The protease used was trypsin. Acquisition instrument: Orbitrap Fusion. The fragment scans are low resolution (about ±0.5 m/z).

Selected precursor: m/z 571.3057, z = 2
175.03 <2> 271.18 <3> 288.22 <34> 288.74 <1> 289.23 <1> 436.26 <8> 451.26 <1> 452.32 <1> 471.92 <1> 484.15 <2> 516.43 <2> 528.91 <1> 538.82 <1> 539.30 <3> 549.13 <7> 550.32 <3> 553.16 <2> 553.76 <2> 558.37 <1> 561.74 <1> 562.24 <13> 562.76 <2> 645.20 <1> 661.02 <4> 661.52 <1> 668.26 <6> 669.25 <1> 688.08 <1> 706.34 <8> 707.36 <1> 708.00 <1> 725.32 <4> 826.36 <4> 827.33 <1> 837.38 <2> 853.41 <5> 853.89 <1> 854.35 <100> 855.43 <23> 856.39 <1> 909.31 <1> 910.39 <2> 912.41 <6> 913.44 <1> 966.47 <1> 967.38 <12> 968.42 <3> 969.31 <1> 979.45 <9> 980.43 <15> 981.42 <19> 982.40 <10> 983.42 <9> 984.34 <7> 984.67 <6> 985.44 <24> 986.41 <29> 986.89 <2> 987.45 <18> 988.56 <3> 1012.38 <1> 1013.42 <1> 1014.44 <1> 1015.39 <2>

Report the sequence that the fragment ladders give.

The precursor is at m/z 571.3057, its charge is 2+, and its neutral mass is 1140.597 Da.

b series, read from the N-terminus, starting from a proton (1.007):
b1 436.26: +435.25 = M with the terminal +304.21
b3 668.26: +232.00 = a gap that may be M + T (this step gives no order)
b4 725.32: +57.06 = G
b5 854.35: +129.03 = E
b6 967.38: +113.03 = L/I
Gap from the last b ion to MH+ - H2O: 156.21 = R

Putting the steps together: [TMTpro]-M<gap 232.00>GELR. This is not a full sequence. L = Leu or Ile.

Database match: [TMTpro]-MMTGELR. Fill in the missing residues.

Gap 232.00 -> MT (232.088)
Calculated mass 1140.596 Da; observed 1140.597 Da.

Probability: 0.95
Assigned peaks: {"706.34": "y6+", "436.26": "b1+", "668.26": "b3+", "725.32": "b4+", "854.35": "b5+", "967.38": "b6+", "271.18": "y2-NH3+", "549.13": "b2-H2O+", "539.30": "a2+", "826.36": "a5+", "288.22": "y2+ or y5++", "562.24": "p-H2O++", "550.32": "b2-H2O+ isotope", "669.25": "b3+ isotope", "855.43": "b5+ isotope", "968.42": "b6+ isotope"}